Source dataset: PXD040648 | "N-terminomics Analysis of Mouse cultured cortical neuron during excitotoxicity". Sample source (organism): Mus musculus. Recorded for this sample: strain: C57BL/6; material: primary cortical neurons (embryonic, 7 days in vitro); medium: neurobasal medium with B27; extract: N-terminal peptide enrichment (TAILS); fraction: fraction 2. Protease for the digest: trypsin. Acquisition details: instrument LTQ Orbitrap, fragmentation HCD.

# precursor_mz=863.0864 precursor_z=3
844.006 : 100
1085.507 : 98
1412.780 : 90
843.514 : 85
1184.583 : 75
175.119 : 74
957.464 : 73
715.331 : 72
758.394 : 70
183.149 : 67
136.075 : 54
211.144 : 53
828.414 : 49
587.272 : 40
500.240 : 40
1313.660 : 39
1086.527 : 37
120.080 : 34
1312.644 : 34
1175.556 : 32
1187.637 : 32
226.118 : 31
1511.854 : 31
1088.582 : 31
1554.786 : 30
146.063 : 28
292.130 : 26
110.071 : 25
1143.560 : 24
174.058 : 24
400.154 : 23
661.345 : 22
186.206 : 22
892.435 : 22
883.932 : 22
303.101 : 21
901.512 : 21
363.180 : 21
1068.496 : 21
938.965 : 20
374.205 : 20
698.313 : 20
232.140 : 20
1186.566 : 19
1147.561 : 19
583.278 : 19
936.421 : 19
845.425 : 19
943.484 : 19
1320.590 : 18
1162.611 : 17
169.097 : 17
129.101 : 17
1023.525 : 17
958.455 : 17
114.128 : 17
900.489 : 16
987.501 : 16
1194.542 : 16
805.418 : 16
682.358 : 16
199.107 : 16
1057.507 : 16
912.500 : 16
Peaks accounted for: y1+ +R (175.119), y2+ +G (232.140), y3+ +M (363.180), y4+ +H (500.240), y5+ +S (587.272), y6+ +Q (715.331), y7+ +I (828.414), y8+ +E (957.464), y9+ +Q (1085.507), y10+ +V (1184.583), y11+ +Q (1312.644), y13+ +NK (1554.786), b1+ +(ac)-M (174.058), b2+ +E (303.101), b3+ +P (400.154), y9-NH3+ (1068.496), y15-NH3++ (883.932), a1+ (146.063), PL-CO internal (183.149), PL internal (211.144), YQ internal (292.130), PLY internal (374.205), Imm-H (110.071), Imm-Y (136.075)
Best hit: (ac)-MEPLYQQTNKQVQEIQSHMGR (99%)
Modified residues: acetylation on the N-terminus; Molecular formula: C109H175N33O36S2; Monoisotopic mass: 2586.2319 Da; Bonds covered: 15 of 20; Organism: Mus musculus; Precursor neutral mass: 2586.237 Da